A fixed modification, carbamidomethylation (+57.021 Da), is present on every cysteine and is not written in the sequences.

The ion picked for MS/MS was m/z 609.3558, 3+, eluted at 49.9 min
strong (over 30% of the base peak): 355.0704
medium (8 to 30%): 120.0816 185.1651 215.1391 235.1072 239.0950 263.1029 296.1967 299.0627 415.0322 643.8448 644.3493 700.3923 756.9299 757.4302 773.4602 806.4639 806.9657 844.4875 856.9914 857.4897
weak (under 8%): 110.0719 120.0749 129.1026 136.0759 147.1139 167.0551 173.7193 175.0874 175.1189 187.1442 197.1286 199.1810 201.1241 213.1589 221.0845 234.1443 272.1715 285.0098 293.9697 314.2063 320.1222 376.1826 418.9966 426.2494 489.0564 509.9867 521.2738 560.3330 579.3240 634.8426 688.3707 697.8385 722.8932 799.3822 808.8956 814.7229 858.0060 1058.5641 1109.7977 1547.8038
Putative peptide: ITVLIEVQNKQKEQR
Posterior probability: 99%
Close rivals: none close
Share of listed intensity explained: 39% | Neutral mass: 1825.046 Da | Residues whose order the peaks leave open: Q8-K10, Q11-Q14
Peak labels: 175.12 y1+, 688.37 y5+, 1058.56 y8+, 579.32 y9++, 643.84 y10++, 700.39 y11++, 756.93 y12++, 806.46 y13++, 856.99 y14++, 215.14 b2+, 314.21 b3+, 521.27 y8-NH3++, 634.84 y10-H2O++, 197.13 b2-H2O+, 296.20 b3-H2O+, 187.14 a2+, 644.35 y10++ M+1, 757.43 y12++ M+1, 806.97 y13++ M+1, 857.49 y14++ M+1

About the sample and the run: Sample: Homo sapiens. Fragmented by HCD.